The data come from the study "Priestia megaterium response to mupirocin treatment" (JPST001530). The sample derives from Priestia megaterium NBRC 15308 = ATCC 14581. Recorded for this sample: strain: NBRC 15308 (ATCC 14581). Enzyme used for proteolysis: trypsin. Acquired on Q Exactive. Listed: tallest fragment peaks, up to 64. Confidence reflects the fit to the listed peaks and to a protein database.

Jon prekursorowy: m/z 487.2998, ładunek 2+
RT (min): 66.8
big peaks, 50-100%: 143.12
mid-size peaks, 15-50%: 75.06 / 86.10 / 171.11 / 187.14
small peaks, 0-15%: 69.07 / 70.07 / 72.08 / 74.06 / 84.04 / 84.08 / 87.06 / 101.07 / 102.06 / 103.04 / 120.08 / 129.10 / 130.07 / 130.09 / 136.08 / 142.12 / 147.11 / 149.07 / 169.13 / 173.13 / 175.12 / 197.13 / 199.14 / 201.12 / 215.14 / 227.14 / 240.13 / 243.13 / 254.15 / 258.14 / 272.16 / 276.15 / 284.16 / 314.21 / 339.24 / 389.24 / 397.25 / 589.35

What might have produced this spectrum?
1. GITISILEK - secure

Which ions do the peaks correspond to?
74.06 T immonium
84.04 E-H2O immonium
84.08 K-NH3 immonium
86.10 L/I immonium
102.06 E immonium
129.10 y1-H2O
130.09 y1-NH3
143.12 a2
147.11 y1
171.11 b2
173.13 int IS-CO
187.14 int IT-CO
197.13 int IT-H2O
201.12 int IS
215.14 int IT
243.13 int LE
254.15 b3-H2O
258.14 y2-H2O
272.16 b3
276.15 y2
314.21 int ISI
389.24 y3
589.35 y5

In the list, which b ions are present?
b2 and b3.

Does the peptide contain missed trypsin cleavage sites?
Missed cleavages: none.